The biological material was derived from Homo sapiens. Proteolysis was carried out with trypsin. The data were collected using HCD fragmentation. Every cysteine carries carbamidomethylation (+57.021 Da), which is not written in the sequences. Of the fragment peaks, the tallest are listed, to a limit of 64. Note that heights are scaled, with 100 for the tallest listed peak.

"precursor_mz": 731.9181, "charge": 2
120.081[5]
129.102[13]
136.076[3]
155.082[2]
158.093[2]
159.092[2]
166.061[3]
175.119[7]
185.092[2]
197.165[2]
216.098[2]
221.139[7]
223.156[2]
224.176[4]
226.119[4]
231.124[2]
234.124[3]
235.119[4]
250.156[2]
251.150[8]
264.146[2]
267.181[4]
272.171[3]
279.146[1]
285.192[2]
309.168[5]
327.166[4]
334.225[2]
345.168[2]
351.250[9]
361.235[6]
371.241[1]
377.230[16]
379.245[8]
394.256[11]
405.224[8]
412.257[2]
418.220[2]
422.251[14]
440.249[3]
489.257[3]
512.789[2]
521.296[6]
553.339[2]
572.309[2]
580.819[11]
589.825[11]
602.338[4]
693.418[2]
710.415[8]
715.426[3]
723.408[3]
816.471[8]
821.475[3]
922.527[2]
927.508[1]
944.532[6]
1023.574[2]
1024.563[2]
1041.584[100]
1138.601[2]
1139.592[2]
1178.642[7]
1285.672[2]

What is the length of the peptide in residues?
12 amino acid residues.

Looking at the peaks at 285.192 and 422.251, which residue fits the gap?
The distance between the peaks is 137.059, which fits the residue mass of histidine (H), 137.059.

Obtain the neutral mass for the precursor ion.
Using (m/z − 1.00728) × 2, the mass is 1461.822 Da.

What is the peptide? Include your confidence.
(carb)-KIHPQTIIAGWR
Confidence: firm
Not ruled out: -

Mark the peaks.
158.093 [y1-NH3], 159.092 [immonium W], 175.119 [y1], 223.156 [internal IH-CO], 226.119 [internal PQ], 235.119 [internal HP], 251.150 [internal IH], 267.181 [b2-H2O], 285.192 [b2], 327.166 [internal PQT], 394.256 [a3], 405.224 [b3-NH3], 418.220 [y3], 422.251 [b3], 440.249 [internal PQTI], 489.257 [y4], 521.296 [y9++], 580.819 [y10-H2O++], 589.825 [y10++], 602.338 [y5], 715.426 [y6], 723.408 [precursor-NH3++], 816.471 [y7], 927.508 [y8-NH3], 944.532 [y8], 1023.574 [y9-H2O], 1024.563 [y9-NH3], 1041.584 [y9], 1178.642 [y10]

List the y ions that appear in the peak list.
y1, y3, y4, y5, y6, y7, y8, y9 and y10.

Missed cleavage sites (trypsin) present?
It contains 1, located after K1.

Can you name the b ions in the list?
b2 and b3.

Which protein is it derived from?
T-complex protein 1 subunit beta (CCT2, P78371), residues 120 to 131.